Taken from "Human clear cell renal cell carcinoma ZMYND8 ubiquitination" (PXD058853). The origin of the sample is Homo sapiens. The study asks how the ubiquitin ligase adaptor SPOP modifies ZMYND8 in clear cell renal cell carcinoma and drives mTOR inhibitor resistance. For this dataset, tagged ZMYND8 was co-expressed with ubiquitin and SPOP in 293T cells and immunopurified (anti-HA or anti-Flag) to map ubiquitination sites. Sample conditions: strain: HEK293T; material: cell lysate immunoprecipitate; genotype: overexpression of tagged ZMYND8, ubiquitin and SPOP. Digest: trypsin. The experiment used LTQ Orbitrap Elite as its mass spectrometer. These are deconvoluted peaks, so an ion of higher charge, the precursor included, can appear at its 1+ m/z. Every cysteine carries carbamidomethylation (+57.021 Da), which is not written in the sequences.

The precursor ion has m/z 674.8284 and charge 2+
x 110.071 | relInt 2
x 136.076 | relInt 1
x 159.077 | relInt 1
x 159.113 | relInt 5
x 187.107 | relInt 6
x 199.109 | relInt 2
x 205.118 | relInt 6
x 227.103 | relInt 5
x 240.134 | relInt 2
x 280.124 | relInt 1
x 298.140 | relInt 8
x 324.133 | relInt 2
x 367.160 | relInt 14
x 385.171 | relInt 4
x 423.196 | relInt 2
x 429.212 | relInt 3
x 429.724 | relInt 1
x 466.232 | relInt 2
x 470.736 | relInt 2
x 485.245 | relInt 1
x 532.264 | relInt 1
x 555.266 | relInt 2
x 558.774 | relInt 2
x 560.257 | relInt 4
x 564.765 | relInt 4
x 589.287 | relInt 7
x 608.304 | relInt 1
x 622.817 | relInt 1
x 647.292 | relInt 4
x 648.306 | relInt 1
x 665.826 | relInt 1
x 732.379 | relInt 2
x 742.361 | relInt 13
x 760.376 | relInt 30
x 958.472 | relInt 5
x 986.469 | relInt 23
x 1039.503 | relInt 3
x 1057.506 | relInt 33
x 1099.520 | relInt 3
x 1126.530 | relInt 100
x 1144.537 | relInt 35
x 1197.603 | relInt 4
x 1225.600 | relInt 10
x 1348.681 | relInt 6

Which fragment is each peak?
* 205.12 = y2+
* 589.29 = y6+
* 324.13 = b3+
* 423.20 = b4+
* 560.26 = b5+
* 647.29 = b6+
* 760.38 = b7+
* 429.21 = b8++
* 986.47 = b9+
* 1057.51 = b10+
* 1144.54 = b11+
* 187.11 = y2-H2O+
* 742.36 = b7-H2O+
* 1039.50 = b10-H2O+
* 1126.53 = b11-H2O+
* 1225.60 = b12-H2O+
* 159.08 = a2+
* 532.26 = a5+
* 732.38 = a7+
* 958.47 = a9+
* 665.83 = parent-H2O++
* 199.11 = int(PE-CO)
* 227.10 = int(PE)
* 298.14 = int(PEA)
* 385.17 = int(PEAS)
* 110.07 = Imm-H

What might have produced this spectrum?
GEHVHSLPEASVS
How sure: 99%

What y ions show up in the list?
y2 and y6.

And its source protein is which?
OTU domain-containing protein 4 (OTUD4, Q01804), residues 917 to 929.